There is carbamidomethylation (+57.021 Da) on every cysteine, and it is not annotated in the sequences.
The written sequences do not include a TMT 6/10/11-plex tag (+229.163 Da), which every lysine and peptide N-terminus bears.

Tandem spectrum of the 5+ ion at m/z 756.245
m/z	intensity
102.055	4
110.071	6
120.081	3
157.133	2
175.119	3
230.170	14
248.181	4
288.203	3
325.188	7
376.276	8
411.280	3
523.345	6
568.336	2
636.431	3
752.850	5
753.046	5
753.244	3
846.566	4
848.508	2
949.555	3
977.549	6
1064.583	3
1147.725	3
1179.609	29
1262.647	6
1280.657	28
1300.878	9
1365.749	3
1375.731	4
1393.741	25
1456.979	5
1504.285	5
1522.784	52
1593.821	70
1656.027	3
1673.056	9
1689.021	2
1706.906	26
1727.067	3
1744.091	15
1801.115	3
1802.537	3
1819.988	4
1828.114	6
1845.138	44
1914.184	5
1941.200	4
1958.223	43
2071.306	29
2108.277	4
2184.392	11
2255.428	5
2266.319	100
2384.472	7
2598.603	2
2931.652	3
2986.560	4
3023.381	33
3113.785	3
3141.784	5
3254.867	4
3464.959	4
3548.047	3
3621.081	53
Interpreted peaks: [(376.276, "y1 +K"), (523.345, "y2 +F"), (636.431, "y3 +L"), (846.566, "y5 +PL"), (1300.878, "y7 +PK"), (1456.979, "y8 +R"), (1673.056, "y10 +SE"), (1744.091, "y11 +A"), (1845.138, "y12 +T"), (1958.223, "y13 +L"), (2071.306, "y14 +L"), (2184.392, "y15 +L"), (2255.428, "y16 +A"), (2384.472, "y17 +E"), (2598.603, "y19 +TL"), (848.508, "b3 +KTC"), (977.549, "b4 +E"), (1064.583, "b5 +S"), (1179.609, "b6 +D"), (1280.657, "b7 +T"), (1393.741, "b8 +L"), (1522.784, "b9 +E"), (1593.821, "b10 +A"), (1706.906, "b11 +L"), (1819.988, "b12 +L"), (2931.652, "b20"), (3141.784, "b22 +PL"), (3254.867, "b23 +L"), (1656.027, "y10-NH3"), (1727.067, "y11-NH3"), (1828.114, "y12-NH3"), (1941.200, "y13-NH3"), (1262.647, "b7-H2O"), (1375.731, "b8-H2O"), (949.555, "a4"), (1365.749, "a8"), (3113.785, "a22"), (102.055, "immonium E"), (120.081, "immonium F"), (230.170, "tag ion")]
What it could be:
1. KTCESDTLEALLLTASERPKPLLFK, probability 99%
PTMs: only the fixed ones
Molecular formula: C159[13C]16H294N36[15N]4O48S
Matched intensity: 66%
Bond coverage: 19 of 24
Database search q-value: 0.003
From protein: UDP-glucose:glycoprotein glucosyltransferase 1 (UGGT1, Q9NYU2)
Protein positions: 157-181
Organism: Homo sapiens

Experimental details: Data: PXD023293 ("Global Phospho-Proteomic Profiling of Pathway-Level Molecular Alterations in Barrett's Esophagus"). The sample comes from Homo sapiens. Sample details: material: esophageal biopsy; multiplexed: Barrett's esophagus, paired adjacent normal and non-Barrett's control biopsies. The peptides come from proteins digested with trypsin. Acquisition was done on Q Exactive HF-X. Processing: isotope clusters collapsed and converted to charge 1; other peaks left as measured.